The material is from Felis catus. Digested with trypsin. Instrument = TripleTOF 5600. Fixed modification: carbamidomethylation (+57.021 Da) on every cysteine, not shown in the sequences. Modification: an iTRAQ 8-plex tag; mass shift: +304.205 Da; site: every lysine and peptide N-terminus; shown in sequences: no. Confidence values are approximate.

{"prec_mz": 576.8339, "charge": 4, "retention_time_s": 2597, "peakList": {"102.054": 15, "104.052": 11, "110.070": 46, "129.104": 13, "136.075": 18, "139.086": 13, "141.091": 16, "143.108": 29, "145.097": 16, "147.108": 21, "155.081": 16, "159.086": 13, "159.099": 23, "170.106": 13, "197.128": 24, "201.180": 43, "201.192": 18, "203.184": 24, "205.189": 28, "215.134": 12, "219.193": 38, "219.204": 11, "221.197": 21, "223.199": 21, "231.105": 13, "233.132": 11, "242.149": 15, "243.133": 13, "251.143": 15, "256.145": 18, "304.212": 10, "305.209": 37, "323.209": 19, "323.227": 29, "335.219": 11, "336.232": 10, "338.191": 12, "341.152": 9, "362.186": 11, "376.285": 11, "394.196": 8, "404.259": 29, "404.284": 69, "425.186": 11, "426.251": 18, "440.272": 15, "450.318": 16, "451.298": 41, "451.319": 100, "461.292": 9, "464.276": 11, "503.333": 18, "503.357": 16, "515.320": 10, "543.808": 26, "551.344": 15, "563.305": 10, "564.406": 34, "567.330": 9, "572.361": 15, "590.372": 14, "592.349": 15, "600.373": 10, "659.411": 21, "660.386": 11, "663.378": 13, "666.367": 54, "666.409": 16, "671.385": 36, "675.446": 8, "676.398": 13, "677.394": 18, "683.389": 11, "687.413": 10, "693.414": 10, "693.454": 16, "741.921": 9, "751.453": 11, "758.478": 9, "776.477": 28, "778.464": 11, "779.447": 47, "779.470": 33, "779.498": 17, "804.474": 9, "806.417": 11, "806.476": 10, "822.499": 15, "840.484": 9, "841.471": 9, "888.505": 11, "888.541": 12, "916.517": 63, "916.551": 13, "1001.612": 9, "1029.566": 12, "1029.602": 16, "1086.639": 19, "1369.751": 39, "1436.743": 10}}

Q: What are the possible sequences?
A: VFDLHLGPWLEELK [almost certain, 99%]

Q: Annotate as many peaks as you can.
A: {"y1+": 451.319, "b1+": 404.284, "b5+": 916.517, "b3+": 666.367, "Imm-H": 110.070, "b9+": 1369.751, "y2+": 564.406, "b4+": 779.470, "b7++": 543.808, "b7+": 1086.639, "b6+": 1029.602, "y3+": 693.454, "y4+": 822.499, "b2+": 551.344, "Imm-E": 102.054, "b8++": 592.349, "a1+": 376.285, "b10++": 741.921, "a6+": 1001.612, "y4-H2O+": 804.474, "y3-H2O+": 675.446}

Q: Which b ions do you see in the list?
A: b1, b2, b3, b4, b5, b6, b7, b8, b9 and b10.

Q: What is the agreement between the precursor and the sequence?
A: The m/z calculates to 576.8358, so the error is -3.2 ppm.